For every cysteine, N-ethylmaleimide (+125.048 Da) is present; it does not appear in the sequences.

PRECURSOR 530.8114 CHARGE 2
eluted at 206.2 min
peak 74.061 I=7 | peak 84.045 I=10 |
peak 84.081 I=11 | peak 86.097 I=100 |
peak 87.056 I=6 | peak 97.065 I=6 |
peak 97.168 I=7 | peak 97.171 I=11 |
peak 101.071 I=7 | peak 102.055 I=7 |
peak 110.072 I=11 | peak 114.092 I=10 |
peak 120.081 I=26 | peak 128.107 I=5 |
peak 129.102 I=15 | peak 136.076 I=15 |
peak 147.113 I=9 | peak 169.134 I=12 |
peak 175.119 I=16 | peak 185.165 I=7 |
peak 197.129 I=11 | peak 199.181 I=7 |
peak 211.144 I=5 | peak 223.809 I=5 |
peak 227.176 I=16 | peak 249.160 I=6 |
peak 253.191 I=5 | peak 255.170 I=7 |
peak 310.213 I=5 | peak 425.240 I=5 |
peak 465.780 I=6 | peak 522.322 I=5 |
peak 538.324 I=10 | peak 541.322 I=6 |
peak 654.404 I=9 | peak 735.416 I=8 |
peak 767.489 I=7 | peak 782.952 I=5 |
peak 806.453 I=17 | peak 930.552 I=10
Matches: {"(+42.01)-VLAGIGSFVR": "low, 40%"}
Measured neutral mass: 1059.608 Da
Peak identities:
ion	m/z
L/I immonium	86.097
F immonium	120.081
y8	806.453
a2	227.176
y1	175.119
a1	114.092
y7	735.416
b2	255.170

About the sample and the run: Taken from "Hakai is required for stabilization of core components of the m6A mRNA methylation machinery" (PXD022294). The sample comes from Drosophila melanogaster. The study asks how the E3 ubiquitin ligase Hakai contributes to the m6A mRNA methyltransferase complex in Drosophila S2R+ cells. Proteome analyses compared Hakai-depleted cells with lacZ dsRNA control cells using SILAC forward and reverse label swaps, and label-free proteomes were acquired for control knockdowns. The sample: strain: S2R+; material: cells; genotype: control knockdown (lacZ dsRNA). The proteins were cleaved with trypsin. Fragmentation was carried out by HCD, with Q Exactive Plus as the instrument.